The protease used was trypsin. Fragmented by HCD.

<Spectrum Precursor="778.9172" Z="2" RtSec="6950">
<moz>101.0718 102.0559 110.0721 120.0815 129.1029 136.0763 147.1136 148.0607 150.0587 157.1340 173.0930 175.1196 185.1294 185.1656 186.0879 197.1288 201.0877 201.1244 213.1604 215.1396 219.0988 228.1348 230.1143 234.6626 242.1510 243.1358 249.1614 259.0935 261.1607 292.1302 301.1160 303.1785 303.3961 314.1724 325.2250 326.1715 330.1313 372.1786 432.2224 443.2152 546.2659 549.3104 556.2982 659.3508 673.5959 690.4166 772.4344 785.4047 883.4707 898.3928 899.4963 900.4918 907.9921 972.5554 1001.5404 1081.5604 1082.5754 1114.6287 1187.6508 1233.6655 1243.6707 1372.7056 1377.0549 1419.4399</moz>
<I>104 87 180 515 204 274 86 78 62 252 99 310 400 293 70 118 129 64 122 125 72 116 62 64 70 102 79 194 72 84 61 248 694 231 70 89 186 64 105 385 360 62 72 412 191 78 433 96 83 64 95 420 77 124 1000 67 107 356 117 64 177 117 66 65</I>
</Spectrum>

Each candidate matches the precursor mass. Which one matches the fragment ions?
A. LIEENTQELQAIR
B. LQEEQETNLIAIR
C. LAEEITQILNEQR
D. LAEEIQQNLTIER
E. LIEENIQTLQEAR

LAEEITQILNEQR, option C. Matched b and y ions: 1 for A, 2 for B, 16 for C, 9 for D and 1 for E.

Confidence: 99%
What each peak is: 101.0718 -> imm Q | 102.0559 -> imm E | 157.1340 -> a2 | 173.0930 -> int AE-CO | 175.1196 -> y1 | 185.1294 -> b2 | 197.1288 -> int IT-H2O | 201.0877 -> int AE | 215.1396 -> int IT | 228.1348 -> int LN | 230.1143 -> int TQ | 242.1510 -> int QI | 243.1358 -> int EI | 259.0935 -> int EE | 303.1785 -> y2 | 314.1724 -> b3 | 330.1313 -> int AEE | 372.1786 -> int EEI | 432.2224 -> y3 | 443.2152 -> b4 | 546.2659 -> y4 | 556.2982 -> b5 | 659.3508 -> y5 | 772.4344 -> y6 | 785.4047 -> b7 | 883.4707 -> y7-NH3 | 900.4918 -> y7 | 1001.5404 -> y8 | 1114.6287 -> y9 | 1243.6707 -> y10 | 1372.7056 -> y11